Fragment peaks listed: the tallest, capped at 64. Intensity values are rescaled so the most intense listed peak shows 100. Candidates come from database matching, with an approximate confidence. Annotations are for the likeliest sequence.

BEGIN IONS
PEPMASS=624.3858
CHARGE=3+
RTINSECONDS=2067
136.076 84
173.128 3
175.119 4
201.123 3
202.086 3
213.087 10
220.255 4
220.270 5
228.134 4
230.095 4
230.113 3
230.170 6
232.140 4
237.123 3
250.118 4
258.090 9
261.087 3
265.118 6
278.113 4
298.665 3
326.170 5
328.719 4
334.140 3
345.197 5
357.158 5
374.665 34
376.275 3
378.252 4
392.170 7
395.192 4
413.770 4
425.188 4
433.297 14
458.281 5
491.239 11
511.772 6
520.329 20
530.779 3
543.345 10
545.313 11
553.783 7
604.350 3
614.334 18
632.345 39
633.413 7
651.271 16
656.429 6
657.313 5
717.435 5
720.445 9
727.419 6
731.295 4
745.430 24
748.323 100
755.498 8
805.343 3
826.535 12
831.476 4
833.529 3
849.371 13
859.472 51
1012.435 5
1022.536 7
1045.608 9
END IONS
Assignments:
- 230.170: cleaved tag
- 328.719: b_4 2+
- 376.275: y_1
- 378.252: b_5 2+
- 413.770: b_6 2+
- 433.297: y_2
- 520.329: y_3
- 543.345: b_3
- 633.413: y_4
- 656.429: b_4
- 720.445: y_5
- 755.498: b_5
- 826.535: b_6
- 833.529: y_6
- 1045.608: y_8
Best candidate: K[+229.1629]GQIVAPDLSLSGK[+229.1629]
P(correct): 85%
Lower-ranked matches: [+229.1629]-KGQIVAPDLSLSGK[+229.1629] (15%)
Localization is not certain.
Calculated mass: 1870.1293 Da
Mass error: +3.3 ppm
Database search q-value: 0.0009
Measured neutral mass: 1870.136 Da
Stretches of unproven order: K1-Q3, P7-D8

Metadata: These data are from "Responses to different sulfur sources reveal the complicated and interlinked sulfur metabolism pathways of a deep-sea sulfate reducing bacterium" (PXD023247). Sample origin: Oceanidesulfovibrio marinus. Digestion of the proteins employed trypsin. How were the spectra acquired? On Q Exactive Plus, using HCD.